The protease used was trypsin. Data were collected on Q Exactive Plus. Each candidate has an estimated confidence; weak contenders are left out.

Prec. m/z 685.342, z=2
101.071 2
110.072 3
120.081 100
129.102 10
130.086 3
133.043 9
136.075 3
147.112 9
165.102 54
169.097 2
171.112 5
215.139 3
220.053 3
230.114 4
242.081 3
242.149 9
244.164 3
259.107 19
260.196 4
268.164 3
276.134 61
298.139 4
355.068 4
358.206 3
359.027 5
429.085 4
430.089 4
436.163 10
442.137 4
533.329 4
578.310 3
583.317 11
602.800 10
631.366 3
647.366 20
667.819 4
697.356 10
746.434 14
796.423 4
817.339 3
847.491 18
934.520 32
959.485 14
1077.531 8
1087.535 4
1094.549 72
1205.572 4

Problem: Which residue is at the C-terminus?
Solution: It is lysine (K).

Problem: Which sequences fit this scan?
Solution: FQC(cam)STVNSSVLK, 0.99

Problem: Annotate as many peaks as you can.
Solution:
* 101.071 = imm. Q
* 120.081 = imm. F
* 129.102 = y1-H2O
* 130.086 = y1-NH3
* 133.043 = imm. C(cam)
* 147.112 = y1
* 259.107 = b2-NH3
* 260.196 = y2
* 276.134 = b2
* 436.163 = b3
* 533.329 = y5
* 602.800 = y11-H2O²⁺
* 647.366 = y6
* 746.434 = y7
* 847.491 = y8
* 934.520 = y9
* 1077.531 = y10-NH3
* 1094.549 = y10
* 1205.572 = b11-H2O

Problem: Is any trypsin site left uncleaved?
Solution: The peptide contains none.

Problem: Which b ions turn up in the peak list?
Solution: b2 and b3.

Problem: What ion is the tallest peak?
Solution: m/z 120.081 is labelled imm. F, which refers to the immonium ion of phenylalanine.

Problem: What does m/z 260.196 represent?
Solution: m/z 260.196 is assigned as y2, that is, the last 2 residues (LK), charge 1+.